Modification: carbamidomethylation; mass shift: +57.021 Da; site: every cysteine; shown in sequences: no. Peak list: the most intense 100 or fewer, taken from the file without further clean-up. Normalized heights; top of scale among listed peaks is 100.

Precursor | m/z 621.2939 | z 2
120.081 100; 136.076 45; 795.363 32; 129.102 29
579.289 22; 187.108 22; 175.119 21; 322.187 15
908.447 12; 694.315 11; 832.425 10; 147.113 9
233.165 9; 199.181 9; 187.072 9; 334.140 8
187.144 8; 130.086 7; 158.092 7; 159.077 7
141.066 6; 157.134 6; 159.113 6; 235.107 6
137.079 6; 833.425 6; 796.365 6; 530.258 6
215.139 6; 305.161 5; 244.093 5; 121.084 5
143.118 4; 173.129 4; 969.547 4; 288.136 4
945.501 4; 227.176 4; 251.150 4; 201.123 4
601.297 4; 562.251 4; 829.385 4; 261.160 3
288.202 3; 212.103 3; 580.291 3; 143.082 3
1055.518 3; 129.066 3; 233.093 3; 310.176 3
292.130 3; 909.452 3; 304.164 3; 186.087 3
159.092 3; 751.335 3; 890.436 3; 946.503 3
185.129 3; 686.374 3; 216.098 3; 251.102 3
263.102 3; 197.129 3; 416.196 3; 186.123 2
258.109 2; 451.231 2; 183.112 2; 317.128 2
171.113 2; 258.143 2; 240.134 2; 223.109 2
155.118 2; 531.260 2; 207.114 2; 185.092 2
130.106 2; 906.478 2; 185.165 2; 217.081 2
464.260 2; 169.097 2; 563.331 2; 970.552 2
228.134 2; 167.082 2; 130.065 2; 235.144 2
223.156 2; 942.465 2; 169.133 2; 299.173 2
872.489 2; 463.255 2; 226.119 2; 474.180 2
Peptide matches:
* ADFLTDQEFR - 99%
Mods: none
Chemical formula: C55H80N14O19
Calculated monoisotopic mass: 1240.5724 Da
Share of listed intensity explained: 51%
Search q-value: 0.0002
From protein: protein-glutamate O-methyltransferase (cheR, Q73PZ7)
Residues: 2-11
Measured neutral mass: 1240.573 Da
Order not shown by the fragments: A1-D2
Fragment ions: 120.08 F immonium, 795.36 y6, 579.29 y4, 175.12 y1, 322.19 y2, 908.45 y7, 694.32 y5, 233.17 internal-FL-CO, 187.07 b2, 334.14 b3, 187.14 internal-LT-CO, 158.09 y1-NH3, 159.08 a2, 235.11 internal-DF-CO, 796.37 y6 isotope, 530.26 b5-H2O, 215.14 internal-LT, 305.16 y2-NH3, 244.09 internal-DQ, 121.08 F immonium isotope, 261.16 internal-FL, 580.29 y4 isotope, 1055.52 y8, 909.45 y7 isotope, 890.44 y7-H2O, 216.10 internal-DQ-CO, 263.10 internal-DF, 197.13 internal-LT-H2O, 258.11 internal-QE, 451.23 y3, 531.26 b5-H2O isotope, 217.08 internal-TD, 474.18 internal-TDQE

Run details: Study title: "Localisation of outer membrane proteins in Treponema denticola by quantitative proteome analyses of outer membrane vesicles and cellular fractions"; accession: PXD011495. This one is from Treponema denticola ATCC 35405. Label-free proteomics of Treponema denticola outer membrane vesicles and cellular fractions to localise outer membrane proteins and lipoproteins. Whole cell samples are compared with other fractions across replicates. The enzyme used for digestion was trypsin. Data acquired on Q Exactive.